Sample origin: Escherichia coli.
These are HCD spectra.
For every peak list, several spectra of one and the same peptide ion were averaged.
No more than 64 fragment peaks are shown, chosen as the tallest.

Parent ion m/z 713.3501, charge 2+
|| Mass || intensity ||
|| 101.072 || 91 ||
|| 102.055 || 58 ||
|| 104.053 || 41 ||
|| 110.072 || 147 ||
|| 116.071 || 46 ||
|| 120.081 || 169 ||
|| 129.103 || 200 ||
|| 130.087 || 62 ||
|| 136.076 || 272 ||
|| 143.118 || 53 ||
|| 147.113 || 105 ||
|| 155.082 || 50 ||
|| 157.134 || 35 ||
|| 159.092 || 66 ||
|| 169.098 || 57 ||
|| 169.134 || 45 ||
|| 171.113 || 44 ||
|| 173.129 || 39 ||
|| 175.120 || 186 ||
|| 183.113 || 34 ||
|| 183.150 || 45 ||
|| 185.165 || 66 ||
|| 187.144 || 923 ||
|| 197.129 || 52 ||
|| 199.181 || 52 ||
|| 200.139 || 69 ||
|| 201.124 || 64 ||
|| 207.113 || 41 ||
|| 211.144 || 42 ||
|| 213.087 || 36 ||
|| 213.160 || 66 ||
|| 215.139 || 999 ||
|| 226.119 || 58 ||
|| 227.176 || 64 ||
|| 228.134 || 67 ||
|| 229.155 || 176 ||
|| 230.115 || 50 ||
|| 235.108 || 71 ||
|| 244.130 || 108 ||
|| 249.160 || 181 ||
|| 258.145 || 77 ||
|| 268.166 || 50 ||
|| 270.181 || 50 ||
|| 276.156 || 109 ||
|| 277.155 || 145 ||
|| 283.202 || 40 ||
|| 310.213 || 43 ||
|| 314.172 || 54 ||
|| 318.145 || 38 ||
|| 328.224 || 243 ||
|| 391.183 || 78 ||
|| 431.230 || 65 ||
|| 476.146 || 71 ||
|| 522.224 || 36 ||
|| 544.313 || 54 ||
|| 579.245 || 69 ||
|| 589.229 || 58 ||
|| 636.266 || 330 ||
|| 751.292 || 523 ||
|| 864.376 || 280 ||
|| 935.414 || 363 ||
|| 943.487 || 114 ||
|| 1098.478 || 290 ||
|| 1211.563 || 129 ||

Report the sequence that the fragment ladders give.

With m/z 713.3501 and charge 2+, the precursor has a neutral mass of 1424.686 Da.

y ladder as read from the C-terminus, with water plus a proton (19.018) as the base:
y1 147.113: +128.095 = K
y2 276.156: +129.043 = E
y3 391.183: +115.027 = D
y4 522.224: +131.041 = M
y5 579.245: +57.021 = G
y6 636.266: +57.021 = G
y7 751.292: +115.026 = maybe D
y8 864.376: +113.084 = L/I
y9 935.414: +71.038 = A
y10 1098.478: +163.064 = Y
y11 1211.563: +113.085 = L/I
From the end of the y ladder to the whole peptide (MH+): 214.13 = maybe L/I + T; order not shown

Series: b; read from: N-terminus; start: a proton (1.007):
b2 215.139: +214.132 = maybe L/I + T; order not shown
b3 328.224: +113.085 = L/I

These singly charged ions give only part of the sequence: [gap 214.132]LYAL[gap 115.026]GGMDEK. L stands for leucine or isoleucine, which have the same mass.

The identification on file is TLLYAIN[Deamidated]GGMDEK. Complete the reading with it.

214.132 Da is TL, whose residues add up to 214.132.
115.026 Da is N[Deamidated], whose residues add up to 115.027.
The peptide's calculated mass is 1424.686 Da.

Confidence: 99%
What each peak is:
E immonium 102.055
M immonium 104.053
y(1)-H2O 129.103
y(1)-NH3 130.087
Y immonium 136.076
y(1) 147.113
a(2) 187.144
b(2)-H2O 197.129
internal-LL-CO 199.181
internal-YA-CO 207.113
b(2) 215.139
internal-LL 227.176
internal-YA 235.108
internal-LY-CO 249.160
y(2)-H2O 258.145
y(2) 276.156
internal-LY 277.155
b(3)-H2O 310.213
b(3) 328.224
y(3) 391.183
y(4) 522.224
b(5)-H2O 544.313
y(5) 579.245
y(6) 636.266
y(7) 751.292
y(8) 864.376
y(9) 935.414
y(10) 1098.478
y(11) 1211.563